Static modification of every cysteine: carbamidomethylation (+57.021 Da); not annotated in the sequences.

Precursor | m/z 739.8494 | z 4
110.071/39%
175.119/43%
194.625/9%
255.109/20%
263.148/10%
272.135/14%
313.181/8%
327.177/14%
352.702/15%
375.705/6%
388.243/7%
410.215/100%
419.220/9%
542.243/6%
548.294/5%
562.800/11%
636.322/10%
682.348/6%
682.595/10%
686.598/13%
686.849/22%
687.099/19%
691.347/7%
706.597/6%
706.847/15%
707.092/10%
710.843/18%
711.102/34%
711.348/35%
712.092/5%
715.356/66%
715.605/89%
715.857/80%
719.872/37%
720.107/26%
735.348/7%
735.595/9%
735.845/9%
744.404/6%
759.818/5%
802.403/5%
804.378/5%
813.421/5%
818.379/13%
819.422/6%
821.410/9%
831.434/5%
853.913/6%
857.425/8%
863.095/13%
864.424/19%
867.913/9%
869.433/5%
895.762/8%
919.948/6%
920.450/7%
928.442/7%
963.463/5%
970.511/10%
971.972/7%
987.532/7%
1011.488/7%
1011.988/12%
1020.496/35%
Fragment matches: {"y1": 175.119, "y3": 388.243, "y3++": 194.625, "y6": 744.404, "y9": 987.532, "y10++": 562.800, "y13++": 719.872, "y16++": 864.424, "y18++": 971.972, "y19++": 1020.496, "y24+++": 895.762, "b2": 272.135, "b4++": 263.148, "b5++": 327.177, "b6++": 375.705, "b13++": 759.818, "y9-NH3": 970.511, "y17-NH3++": 919.948, "y18-NH3++": 963.463, "y19-H2O++": 1011.488, "y19-NH3++": 1011.988, "b2-NH3": 255.109, "b5-NH3": 636.322, "b7-H3PO4": 819.422, "b7-H3PO4++": 410.215, "b9-H2O++": 542.243, "b15-H3PO4++": 818.379, "b16-H3PO4++": 867.913, "p-H3PO4++++": 715.356, "p-H2O++++": 735.348, "p-NH3++++": 735.595, "H immonium": 110.071, "p-H3PO4++++ isotope": 715.605, "p-H3PO4++++ 2nd isotope": 715.857, "p-NH3++++ isotope": 735.845, "y17-NH3++ isotope": 920.450}
Putative peptide: DRPRQPS(+79.97)PSQSSDSQVHSGVQVEGRR (prob. 95%)
Mods: phosphorylation on S7 | Elemental formula: C115H191N44O46P | Theoretical neutral mass: 2955.3697 Da | Mass error: -0.4 ppm | Explained intensity: 69% | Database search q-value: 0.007 | Residues the ladder does not order: D1-R2, P3-R4, S9-Q10, S11-D13, S14-V16, S18-V20, Q21-E23, G24-R25

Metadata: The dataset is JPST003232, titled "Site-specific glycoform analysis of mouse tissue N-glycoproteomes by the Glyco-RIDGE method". Sample source (organism): Mus musculus. Tissue proteins digested, glycopeptides enriched and desialylated (sialidase), optionally fractionated on ODS; analysed on monolithic column nanoLC with LTQ Orbitrap Velos, data-dependent HCD. Recorded for this sample: material: stomach. Proteins were proteolysed with trypsin. Note that the instrument was LTQ Orbitrap Velos.